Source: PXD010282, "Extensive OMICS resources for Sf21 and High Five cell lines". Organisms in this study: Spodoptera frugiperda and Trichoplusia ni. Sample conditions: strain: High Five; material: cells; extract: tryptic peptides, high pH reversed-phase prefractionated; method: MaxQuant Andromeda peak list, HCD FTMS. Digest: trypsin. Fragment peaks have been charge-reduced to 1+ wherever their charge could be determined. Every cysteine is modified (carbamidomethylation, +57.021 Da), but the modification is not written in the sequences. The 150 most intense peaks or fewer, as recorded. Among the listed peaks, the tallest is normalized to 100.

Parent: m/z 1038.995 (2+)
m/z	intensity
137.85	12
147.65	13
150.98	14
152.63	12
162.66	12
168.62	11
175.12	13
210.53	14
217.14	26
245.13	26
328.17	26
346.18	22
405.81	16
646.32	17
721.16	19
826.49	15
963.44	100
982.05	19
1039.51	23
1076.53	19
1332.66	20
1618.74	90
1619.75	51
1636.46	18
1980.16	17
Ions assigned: y1 = 175.12 | y5 = 646.32 | y7 = 963.44 | y8 = 1076.53 | y11 = 1332.66 | y15 = 1618.74 | b2 = 245.13 | b3 = 346.18 | b3-H2O = 328.17 | a2 = 217.14 | y15 M+1 = 1619.75
Assignment: MITIGGGDGQAIWMDENIR
Chance of being right: 90%
Other possibilities: -
Elemental formula: C88H141N25O29S2; Precursor neutral mass: 2075.975 Da